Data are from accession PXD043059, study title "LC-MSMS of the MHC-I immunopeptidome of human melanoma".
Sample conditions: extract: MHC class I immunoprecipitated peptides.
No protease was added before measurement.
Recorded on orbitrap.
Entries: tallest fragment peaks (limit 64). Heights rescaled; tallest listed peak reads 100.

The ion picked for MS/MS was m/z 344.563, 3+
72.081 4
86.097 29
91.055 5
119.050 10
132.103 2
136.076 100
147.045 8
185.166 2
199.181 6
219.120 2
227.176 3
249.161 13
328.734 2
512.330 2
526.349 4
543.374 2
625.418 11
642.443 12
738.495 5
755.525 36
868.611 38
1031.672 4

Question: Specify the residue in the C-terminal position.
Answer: Leucine or isoleucine (L/I).

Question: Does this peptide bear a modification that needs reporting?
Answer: No modifications to list.

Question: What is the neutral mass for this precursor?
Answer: Neutral mass: 1030.667 Da; formula: (m/z − 1.00728) × 3.

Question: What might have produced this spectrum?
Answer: YLLVRRVL
P(correct): 99%

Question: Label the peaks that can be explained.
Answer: {"y1": 132.103, "y4": 543.374, "y5": 642.443, "y6": 755.525, "y7": 868.611, "y4-NH3": 526.349, "y5-NH3": 625.418, "y6-NH3": 738.495, "a2": 249.161, "prec": 1031.672, "internal LL-CO": 199.181, "internal LL": 227.176, "V immonium": 72.081, "L/I immonium": 86.097, "Y immonium": 136.076}